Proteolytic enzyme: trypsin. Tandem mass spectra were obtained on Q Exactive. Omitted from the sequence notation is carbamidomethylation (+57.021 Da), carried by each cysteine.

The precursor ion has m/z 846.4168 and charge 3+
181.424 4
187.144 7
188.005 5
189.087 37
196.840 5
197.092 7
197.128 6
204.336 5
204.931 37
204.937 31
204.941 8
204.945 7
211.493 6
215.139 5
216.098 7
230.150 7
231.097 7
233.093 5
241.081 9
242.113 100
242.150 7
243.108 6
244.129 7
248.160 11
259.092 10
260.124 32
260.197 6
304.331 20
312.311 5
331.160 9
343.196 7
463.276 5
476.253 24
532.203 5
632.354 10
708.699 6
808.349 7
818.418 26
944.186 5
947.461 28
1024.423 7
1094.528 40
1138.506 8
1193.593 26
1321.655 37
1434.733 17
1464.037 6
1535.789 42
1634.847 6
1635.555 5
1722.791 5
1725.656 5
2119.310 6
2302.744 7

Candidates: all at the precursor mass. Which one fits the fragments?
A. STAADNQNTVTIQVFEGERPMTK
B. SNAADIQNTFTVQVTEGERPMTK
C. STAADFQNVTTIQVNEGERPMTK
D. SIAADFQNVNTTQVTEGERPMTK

STAADNQNTVTIQVFEGERPMTK, candidate A.

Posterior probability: 0.99
Assigned peaks:
mz,ion
248.160,y(2)
476.253,y(4)
632.354,y(5)
818.418,y(7)
947.461,y(8)
1094.528,y(9)
1193.593,y(10)
1321.655,y(11)
1434.733,y(12)
1535.789,y(13)
1634.847,y(14)
189.087,b(2)
260.124,b(3)
331.160,b(4)
230.150,y(2)-H2O
242.113,b(3)-H2O
187.144,int(TI-CO)
197.128,int(TI-H2O)
215.139,int(TI)
216.098,int(NT)
233.093,int(MT)
242.150,int(IQ)
243.108,int(NQ)
244.129,int(TAA)
343.196,int(TIQ)